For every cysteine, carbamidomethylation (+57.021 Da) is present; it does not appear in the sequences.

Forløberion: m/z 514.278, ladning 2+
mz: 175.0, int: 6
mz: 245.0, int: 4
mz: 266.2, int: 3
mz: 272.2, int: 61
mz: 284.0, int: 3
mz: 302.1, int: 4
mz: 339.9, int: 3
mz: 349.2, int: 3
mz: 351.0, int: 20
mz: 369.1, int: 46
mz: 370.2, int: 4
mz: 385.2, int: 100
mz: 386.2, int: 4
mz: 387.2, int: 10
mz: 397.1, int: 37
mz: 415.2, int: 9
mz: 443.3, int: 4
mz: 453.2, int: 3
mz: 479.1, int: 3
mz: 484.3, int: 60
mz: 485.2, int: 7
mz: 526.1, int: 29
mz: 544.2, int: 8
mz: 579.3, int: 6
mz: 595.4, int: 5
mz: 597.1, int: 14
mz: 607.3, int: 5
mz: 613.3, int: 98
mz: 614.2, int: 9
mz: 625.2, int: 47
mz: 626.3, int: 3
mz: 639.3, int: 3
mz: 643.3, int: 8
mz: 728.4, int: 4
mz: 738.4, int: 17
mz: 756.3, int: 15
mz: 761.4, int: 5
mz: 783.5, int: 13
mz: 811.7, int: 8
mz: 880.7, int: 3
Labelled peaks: 385.2 y3; 613.3 y5; 272.2 y2; 484.3 y4; 397.1 b4-H2O; 526.1 b5-H2O; 738.4 b7-H2O; 756.3 b7; 783.5 y7; 387.2 a4; 614.2 y5 isotope; 415.2 b4; 544.2 b5; 643.3 b6; 485.2 y4 isotope; 175.0 y1; 595.4 y5-H2O; 245.0 b2; 302.1 b3; 386.2 y3 isotope; 728.4 a7; 284.0 b3-H2O
Candidate sequences:
* EDGIEVLPR (prob. 99%)
Modified residues: none
Chemical formula: C44H74N12O16
Calculated monoisotopic mass: 1026.5346 Da
Intensity explained: 74%
Backbone bonds with an ion: 7 of 8

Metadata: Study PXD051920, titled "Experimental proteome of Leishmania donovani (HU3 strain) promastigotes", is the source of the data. The sample analysed here came from Leishmania donovani. Recorded for this sample: strain: HU3; material: promastigote cells; time: mid-logarithmic growth phase; medium: RPMI with 10% fetal bovine serum and hemin. The protease here was trypsin. Acquisition instrument: LTQ Orbitrap Velos. Fragment tolerance: 0.5 m/z.